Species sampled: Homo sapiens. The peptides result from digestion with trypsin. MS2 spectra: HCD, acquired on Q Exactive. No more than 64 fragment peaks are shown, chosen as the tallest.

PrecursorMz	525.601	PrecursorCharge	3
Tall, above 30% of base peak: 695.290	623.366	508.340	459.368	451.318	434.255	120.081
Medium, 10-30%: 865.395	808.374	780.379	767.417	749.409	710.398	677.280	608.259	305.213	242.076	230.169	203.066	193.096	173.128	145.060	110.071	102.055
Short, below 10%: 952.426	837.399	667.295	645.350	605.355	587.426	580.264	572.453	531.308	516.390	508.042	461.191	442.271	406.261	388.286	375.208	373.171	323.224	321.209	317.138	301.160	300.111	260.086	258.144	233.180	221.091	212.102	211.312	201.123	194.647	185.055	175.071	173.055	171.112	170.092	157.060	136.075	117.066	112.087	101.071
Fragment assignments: y1 +K[TMTpro] (451.32), y2 +G (508.34), y3 +D (623.37), y4 +S (710.40), y5 +G (767.42), b2 +C[Carbamidomethyl]R (317.14), b4 +SG (461.19), b5 +F (608.26), b6 +S (695.29), b7 +L (808.37), b8 +G (865.40), b9 +S (952.43), y3-H2O (605.36), y5-H2O (749.41), y5-H2O 2+ (375.21), b2-NH3 (300.11), b6-H2O (677.28), a5 (580.26), a6 (667.30), a7 (780.38), a8 (837.40), internal-SG-CO (117.07), internal-SG (145.06), internal-LG (171.11), internal-DG (173.06), internal-SL-CO (173.13), internal-SD-CO (175.07), internal-SD-H2O (185.06), internal-SL (201.12), internal-SD (203.07), internal-GSD-H2O (242.08), internal-SLG (258.14), internal-GSD (260.09), internal-RSG (301.16), internal-LGSD (373.17), R-NH3 immonium (112.09), F immonium (120.08), whole tag (305.21)
Matches:
#1 C[Carbamidomethyl]RSGFSLGSDGK[TMTpro] 99%
Formula: C59[13C]7H108N18[15N]2O22S | Monoisotopic mass: 1573.7843 Da | Explained intensity: 71% | Backbone bonds with an ion: 9 of 11 | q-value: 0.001 | Taxon: Homo sapiens | Observed mass: 1573.781 Da | Order taken from the database: C1-R2, S3-G4